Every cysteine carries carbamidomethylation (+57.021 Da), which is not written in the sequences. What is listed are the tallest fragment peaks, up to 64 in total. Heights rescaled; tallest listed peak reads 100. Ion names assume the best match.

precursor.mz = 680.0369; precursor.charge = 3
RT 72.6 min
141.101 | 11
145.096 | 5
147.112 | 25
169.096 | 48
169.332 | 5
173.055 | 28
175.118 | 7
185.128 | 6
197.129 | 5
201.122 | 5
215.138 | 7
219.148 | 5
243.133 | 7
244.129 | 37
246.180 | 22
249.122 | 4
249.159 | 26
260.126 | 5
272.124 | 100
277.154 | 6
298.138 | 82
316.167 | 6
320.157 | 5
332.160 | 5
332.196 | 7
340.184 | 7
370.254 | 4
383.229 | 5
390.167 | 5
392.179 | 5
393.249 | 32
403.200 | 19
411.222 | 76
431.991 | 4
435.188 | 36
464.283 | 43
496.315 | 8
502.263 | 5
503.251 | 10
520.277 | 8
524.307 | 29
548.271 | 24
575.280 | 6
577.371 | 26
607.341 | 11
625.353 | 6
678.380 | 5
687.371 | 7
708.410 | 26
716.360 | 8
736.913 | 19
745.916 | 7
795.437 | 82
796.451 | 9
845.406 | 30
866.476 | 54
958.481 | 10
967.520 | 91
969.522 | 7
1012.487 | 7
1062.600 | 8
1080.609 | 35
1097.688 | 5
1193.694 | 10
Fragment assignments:
147.11	y1
246.18	y2
393.25	y3
197.13	y3++
464.28	y4
577.37	y5
708.41	y6
795.44	y7
866.48	y8
967.52	y9
1080.61	y10
1193.69	y11
745.92	y14++
173.06	b2
272.12	b3
435.19	b4
548.27	b5
716.36	b7
845.41	b8
958.48	b9
1062.60	y10-H2O
736.91	y14-H2O++
244.13	a3
520.28	a5
141.10	internal PA-CO
169.10	internal PA
185.13	internal LA
215.14	internal LT
243.13	internal EL
249.16	internal YL-CO
260.13	internal TAS
277.15	internal YL
298.14	internal PAE
316.17	internal MLA
320.16	internal GVY
332.20	internal LAF
403.20	internal ASML
411.22	internal LPAE
524.31	internal PAELL
625.35	internal PAELLT
Proposed sequence: DGVYLPAELLTASMLAFVK, probability 99%
Precursor mass error: +1.6 ppm | Intensity explained: 88% | Backbone bonds with an ion: 16 of 18 | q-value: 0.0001 | Taxon: Toxoplasma gondii | Order not shown by the fragments: D1-G2, P6-A7

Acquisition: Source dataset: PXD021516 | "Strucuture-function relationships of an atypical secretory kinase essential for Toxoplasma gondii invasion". Source species: Toxoplasma gondii GT1. The digest was prepared with trypsin. Recorded on Q Exactive Plus.